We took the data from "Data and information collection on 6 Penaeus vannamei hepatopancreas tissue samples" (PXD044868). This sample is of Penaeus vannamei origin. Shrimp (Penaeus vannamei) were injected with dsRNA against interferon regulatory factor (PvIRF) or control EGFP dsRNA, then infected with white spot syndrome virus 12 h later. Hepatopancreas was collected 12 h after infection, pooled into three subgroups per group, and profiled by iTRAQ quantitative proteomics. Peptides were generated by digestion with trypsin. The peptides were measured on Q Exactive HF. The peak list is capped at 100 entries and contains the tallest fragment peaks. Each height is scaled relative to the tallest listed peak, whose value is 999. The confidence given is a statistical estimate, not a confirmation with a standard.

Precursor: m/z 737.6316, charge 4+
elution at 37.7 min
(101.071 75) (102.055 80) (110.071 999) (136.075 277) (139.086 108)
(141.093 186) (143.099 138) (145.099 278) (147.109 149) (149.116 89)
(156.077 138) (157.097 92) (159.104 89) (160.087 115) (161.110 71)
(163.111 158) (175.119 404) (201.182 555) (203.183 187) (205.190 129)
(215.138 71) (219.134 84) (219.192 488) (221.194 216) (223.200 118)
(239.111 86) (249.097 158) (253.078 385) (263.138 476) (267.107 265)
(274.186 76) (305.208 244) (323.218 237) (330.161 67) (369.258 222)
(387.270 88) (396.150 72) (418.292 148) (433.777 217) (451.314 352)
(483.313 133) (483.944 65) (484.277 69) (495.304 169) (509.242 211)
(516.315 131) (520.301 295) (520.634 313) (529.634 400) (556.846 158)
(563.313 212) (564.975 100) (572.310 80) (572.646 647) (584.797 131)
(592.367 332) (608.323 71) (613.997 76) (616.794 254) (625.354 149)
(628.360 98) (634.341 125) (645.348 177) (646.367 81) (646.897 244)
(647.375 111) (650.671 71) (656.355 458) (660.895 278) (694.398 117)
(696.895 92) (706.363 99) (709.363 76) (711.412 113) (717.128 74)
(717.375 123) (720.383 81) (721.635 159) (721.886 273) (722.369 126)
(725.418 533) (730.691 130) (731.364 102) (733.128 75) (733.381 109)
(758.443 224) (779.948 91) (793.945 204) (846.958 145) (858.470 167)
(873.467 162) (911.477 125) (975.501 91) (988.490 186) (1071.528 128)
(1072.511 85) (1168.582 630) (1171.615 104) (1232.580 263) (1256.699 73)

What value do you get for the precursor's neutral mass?
The value is 2946.497 Da, the product of (m/z − 1.00728) and 4.

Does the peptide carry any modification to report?
Yes. To report: an iTRAQ 8-plex tag on the N-terminus, an iTRAQ 8-plex tag on K1 and oxidation on M11.

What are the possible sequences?
  [iTRAQ8plex]-K[iTRAQ8plex]EVFAHEHEPM[Oxidation]DDLEEIVR (strong, 85%)
  [iTRAQ8plex]-K[iTRAQ8plex]EVFAHEHEP[Oxidation]MDDLEEIVR (very weak, 15%)
Positional isomers that this scan does not fully resolve.

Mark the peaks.
102.055: immonium E; 110.071: immonium H; 175.119: y1; 274.186: y2; 369.258: b1++; 387.270: y3; 396.150: int EHE; 433.777: b2++; 483.313: b3++; 483.944: b7+++; 484.277: b7+++ isotope; 516.315: y4; 529.634: b8+++; 556.846: b4++; 572.646: b9+++; 584.797: y10-CH4SO++; 592.367: b5++; 616.794: y10++; 645.348: y5; 660.895: b6++; 721.635: precursor-CH4SO++++; 721.886: precursor-CH4SO++++ isotope; 725.418: b7++; 730.691: b13+++; 733.128: precursor-H2O++++; 733.381: precursor-NH3++++; 758.443: y6; 793.945: b8++; 858.470: b9++; 873.467: y7; 988.490: y8; 1071.528: y9-CH4SO; 1168.582: y10-CH4SO; 1232.580: y10

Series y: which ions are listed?
y1, y2, y3, y4, y5, y6, y7, y8 and y10.